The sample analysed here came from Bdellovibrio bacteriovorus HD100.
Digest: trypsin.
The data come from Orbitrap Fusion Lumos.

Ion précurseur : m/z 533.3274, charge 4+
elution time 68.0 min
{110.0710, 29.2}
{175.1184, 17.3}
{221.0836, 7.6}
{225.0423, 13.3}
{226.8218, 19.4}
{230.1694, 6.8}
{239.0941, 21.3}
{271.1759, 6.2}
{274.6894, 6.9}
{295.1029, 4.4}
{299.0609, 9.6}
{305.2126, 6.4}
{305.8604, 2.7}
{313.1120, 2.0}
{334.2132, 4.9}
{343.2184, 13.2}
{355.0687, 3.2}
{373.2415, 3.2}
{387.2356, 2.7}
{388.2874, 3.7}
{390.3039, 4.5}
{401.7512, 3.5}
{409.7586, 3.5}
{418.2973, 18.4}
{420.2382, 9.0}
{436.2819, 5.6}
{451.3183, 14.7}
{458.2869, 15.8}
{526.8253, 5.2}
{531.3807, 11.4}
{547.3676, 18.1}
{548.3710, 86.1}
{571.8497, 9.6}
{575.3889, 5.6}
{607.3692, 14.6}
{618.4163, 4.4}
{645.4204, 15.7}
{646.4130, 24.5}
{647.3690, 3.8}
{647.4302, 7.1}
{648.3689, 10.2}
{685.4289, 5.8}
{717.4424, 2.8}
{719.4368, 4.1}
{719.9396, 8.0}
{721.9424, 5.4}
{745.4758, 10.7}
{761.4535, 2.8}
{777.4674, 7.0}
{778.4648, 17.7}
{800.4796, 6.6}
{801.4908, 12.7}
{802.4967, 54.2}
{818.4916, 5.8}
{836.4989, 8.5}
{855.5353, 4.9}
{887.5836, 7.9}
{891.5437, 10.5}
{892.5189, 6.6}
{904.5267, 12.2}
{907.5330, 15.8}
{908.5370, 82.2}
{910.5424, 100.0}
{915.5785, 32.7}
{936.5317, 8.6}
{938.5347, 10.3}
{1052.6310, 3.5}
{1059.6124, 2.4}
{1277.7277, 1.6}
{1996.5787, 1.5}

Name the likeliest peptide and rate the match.
(tmtpro)-ILEGTVANLPPK(tmtpro)GGR
Estimated confidence: 0.99

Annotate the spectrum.
175.12 -> y1, 305.21 -> whole tag, 305.86 -> y6 3+, 390.30 -> a1, 409.76 -> y5 2+, 418.30 -> b1, 458.29 -> y6 2+, 531.38 -> b2, 571.85 -> y8 2+, 607.37 -> y9 2+, 717.44 -> b4, 800.48 -> b5-H2O, 801.49 -> y5-NH3, 818.49 -> b5
Likely also present: (tmtpro)-DLLVGIHPK(tmtpro)/3 at m/z 534.01, with 451.32 -> y1, 548.37 -> y2, 685.43 -> y3, 745.48 -> b4, 802.50 -> b5, 855.54 -> y5, 915.58 -> b6